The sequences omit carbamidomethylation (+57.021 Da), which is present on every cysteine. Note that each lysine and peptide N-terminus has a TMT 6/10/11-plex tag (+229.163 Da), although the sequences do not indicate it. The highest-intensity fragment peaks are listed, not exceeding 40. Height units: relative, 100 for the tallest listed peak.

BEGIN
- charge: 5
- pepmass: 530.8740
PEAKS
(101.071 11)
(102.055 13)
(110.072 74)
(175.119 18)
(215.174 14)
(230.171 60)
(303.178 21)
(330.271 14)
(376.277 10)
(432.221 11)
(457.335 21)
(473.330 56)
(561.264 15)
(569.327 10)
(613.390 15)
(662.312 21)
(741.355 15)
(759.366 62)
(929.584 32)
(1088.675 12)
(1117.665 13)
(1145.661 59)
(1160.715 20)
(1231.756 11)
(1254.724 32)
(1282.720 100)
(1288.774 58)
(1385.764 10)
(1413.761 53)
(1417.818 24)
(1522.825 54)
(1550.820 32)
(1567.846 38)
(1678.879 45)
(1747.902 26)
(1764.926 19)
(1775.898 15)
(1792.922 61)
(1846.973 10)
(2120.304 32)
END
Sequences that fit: {"KQVDSEHMHQNVPTEEQR": "99%"}
Modifications: only the fixed ones
Formula: C105[13C]8H182N32[15N]2O37S
Monoisotopic mass: 2649.3335 Da
Mass error: +0.0 ppm
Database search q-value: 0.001
Protein: Transcriptional regulator ATRX (ATRX, P46100)
Protein positions: 467-484
Protein's organism: Homo sapiens
Precursor neutral mass: 2649.334 Da
Identified fragments: 101.071 Q immonium | 102.055 E immonium | 110.072 H immonium | 175.119 y1 | 230.171 intact tag | 303.178 y2 | 432.221 y3 | 561.264 y4 | 662.312 y5 | 741.355 y6-H2O | 759.366 y6 | 929.584 b4 | 1117.665 a6 | 1145.661 b6 | 1254.724 a7 | 1282.720 b7 | 1385.764 a8 | 1413.761 b8 | 1522.825 a9 | 1550.820 b9 | 1678.879 b10 | 1764.926 a11 | 1775.898 b11-NH3 | 1792.922 b11

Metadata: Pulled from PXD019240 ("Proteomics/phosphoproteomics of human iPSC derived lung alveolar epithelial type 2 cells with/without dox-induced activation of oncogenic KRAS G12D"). The sample is from Homo sapiens. Experimental condition: strain: iPSC line with NKX2-1 GFP and SFTPC tdTomato reporters; material: iPSC-derived alveolar epithelial type 2 cells; genotype: doxycycline-inducible KRAS G12D in AAVS1; extract: whole proteome; tmt mix: doxycycline vs vehicle. Proteolysis: trypsin. The experiment used Q Exactive HF-X as its mass spectrometer. The peak lists were processed by MaxQuant, which moves fragments of known charge to their 1+ m/z.